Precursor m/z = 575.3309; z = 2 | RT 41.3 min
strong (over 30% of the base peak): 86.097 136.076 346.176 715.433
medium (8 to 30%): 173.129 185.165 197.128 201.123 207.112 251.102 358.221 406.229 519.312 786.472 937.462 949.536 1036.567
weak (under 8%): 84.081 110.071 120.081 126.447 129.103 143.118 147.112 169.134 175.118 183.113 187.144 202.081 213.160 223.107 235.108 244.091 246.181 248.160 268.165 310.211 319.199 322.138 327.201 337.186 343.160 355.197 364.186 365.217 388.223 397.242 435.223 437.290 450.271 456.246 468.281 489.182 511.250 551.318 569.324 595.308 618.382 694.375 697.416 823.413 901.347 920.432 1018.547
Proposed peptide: ISYAPVISATK [0.99]
Modifications: none | Molecular formula: C53H88N12O16 | Calculated monoisotopic mass: 1148.6441 Da | Matched intensity: 86% | Bond coverage: 10 of 10 | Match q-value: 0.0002 | From protein: Tubulin alpha chain (SMACR_04628, A0A8S9A4Y9) | Protein's organism: Sordaria macrospora | Specificity: one end was not made by the enzyme | Order not fixed by the main ion series: none
Fragment assignments: y1 = 147.112; y2 = 248.160; y3 = 319.199; y4 = 406.229; y5 = 519.312; y6 = 618.382; y7 = 715.433; y7++ = 358.221; y8 = 786.472; y9 = 949.536; y10 = 1036.567; b2 = 201.123; b3 = 364.186; b4 = 435.223; y1-H2O = 129.103; y4-H2O = 388.223; y10-H2O = 1018.547; b2-H2O = 183.113; b3-H2O = 346.176; a2 = 173.129; internal-PV-CO = 169.134; internal-VI-CO = 185.165; internal-PV = 197.128; internal-YA-CO = 207.112; internal-VI = 213.160; internal-SY-CO = 223.107; internal-YA = 235.108; internal-SY = 251.102; internal-APV = 268.165; internal-PVI = 310.211; internal-SYA = 322.138; internal-PVIS = 397.242; internal-PVISA = 468.281; K-NH3 immonium = 84.081; L/I immonium = 86.097; Y immonium = 136.076

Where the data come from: organism=Sordaria macrospora. Experimental condition: strain: R19027 (wild type); genotype: wild type; genome: PRJNA391581; material: mycelium; time: 7 days; medium: BMM liquid medium; method: trypsin digestion, pH 8. The protease used was trypsin.